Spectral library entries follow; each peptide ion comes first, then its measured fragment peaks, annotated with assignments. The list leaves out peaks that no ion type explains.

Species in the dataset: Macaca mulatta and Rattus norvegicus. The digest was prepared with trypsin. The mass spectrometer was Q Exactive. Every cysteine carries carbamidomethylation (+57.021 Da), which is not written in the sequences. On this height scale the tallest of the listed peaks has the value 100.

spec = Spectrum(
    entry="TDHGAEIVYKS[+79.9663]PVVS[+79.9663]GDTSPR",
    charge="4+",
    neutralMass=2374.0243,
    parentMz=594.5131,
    mzs=np.array([167.082,175.119,185.091,189.086,255.144,272.171,292.163,336.129,354.138,359.203,364.125,395.169,400.696,460.250,482.198,575.280,611.240,614.283,632.295,690.348,696.332,701.319,706.319,724.323,727.834,799.288,823.391,986.457,1114.558]),
    intensities=np.array([19.3,33.5,17.1,8.0,16.9,60.9,31.9,7.9,24.2,26.9,8.5,14.8,24.2,78.9,22.2,24.2,93.2,15.0,21.1,21.5,16.2,54.0,21.8,100.0,8.1,38.0,63.9,30.6,8.1]),
    ion=["SP-18 internal","y1","SP internal","a2","y2-17","y2","YK internal","b3-18","b3","y3","S[+79.9663]PV internal","HGAE internal","y8-98^2+","y4","b5","y5","b6","y6-18","y6","b13-98^2+","a7","y7-98","b7-18","b7","y13-98^2+","y7","b8","b9","b10"]
)
P(correct): 99%

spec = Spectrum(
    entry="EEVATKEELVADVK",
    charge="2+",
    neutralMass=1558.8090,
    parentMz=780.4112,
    mzs=np.array([129.102,130.086,147.112,231.096,241.081,246.181,259.092,340.152,358.160,432.246,512.236,651.364,771.401,902.476,1030.571,1131.619,1314.635]),
    intensities=np.array([73.0,22.3,66.9,16.4,13.6,100.0,65.3,22.3,16.0,17.5,11.4,13.4,56.3,40.0,30.2,20.9,21.7]),
    ion=["y1-18","y1-17","y1","a2","b2-18","y2","b2","b3-18","b3","y4","b5-18","y12^2+","parent-18^2+","y8","y9","y10","b12"]
)
P(correct): 99%